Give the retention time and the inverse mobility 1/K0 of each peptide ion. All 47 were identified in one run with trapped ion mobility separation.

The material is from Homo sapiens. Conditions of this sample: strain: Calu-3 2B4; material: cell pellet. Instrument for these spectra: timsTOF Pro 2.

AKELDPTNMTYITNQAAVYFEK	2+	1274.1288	45.5	1.334
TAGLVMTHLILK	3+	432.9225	37.7	0.790
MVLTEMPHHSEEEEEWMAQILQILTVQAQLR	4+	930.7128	56.1	1.111
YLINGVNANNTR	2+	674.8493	25.0	0.956
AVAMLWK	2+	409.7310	32.0	0.741
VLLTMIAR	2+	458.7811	36.4	0.825
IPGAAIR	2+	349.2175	16.3	0.723
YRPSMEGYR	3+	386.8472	15.6	0.743
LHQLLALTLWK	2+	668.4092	43.8	0.999
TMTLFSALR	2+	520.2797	41.5	0.858
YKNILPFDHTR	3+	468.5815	24.8	0.773
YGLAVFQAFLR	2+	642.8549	51.7	0.950
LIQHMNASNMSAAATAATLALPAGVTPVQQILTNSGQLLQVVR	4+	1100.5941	55.6	1.243
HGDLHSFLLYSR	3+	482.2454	31.2	0.812
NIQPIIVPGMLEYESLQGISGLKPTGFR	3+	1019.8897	52.8	1.172
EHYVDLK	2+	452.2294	13.8	0.816
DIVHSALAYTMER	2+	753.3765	41.2	1.052
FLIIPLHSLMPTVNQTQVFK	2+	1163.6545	50.9	1.336
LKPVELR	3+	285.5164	15.5	0.675
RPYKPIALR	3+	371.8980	12.7	0.739
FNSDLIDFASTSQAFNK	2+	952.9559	45.2	1.156
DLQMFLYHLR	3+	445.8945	44.9	0.773
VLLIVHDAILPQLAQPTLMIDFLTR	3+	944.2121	57.3	1.086
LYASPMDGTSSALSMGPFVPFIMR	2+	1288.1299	55.3	1.345
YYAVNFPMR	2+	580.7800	36.9	0.902
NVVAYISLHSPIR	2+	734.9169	38.1	1.071
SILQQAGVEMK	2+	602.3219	31.5	0.922
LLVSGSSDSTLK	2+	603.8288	24.7	0.905
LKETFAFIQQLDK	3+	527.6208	40.1	0.793
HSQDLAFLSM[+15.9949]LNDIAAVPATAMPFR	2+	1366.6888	53.0	1.439
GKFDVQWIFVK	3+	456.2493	43.0	0.808
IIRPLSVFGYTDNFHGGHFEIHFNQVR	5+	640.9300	43.0	0.963
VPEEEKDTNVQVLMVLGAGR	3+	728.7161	41.1	1.006
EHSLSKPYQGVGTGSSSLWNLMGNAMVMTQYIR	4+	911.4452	52.2	1.151
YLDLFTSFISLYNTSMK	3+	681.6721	58.2	0.919
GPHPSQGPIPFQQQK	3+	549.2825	20.6	0.794
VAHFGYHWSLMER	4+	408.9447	32.3	0.774
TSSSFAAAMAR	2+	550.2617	22.2	0.866
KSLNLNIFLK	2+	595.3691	38.2	0.964
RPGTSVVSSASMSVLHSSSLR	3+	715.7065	30.1	0.998
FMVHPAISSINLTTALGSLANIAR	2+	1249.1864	53.0	1.333
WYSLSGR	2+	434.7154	25.4	0.817
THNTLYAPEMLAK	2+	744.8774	28.5	1.014
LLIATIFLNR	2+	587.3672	49.7	0.927
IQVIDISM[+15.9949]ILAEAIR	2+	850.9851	56.4	1.093
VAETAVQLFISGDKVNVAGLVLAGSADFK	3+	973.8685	53.7	1.250
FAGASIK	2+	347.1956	14.5	0.711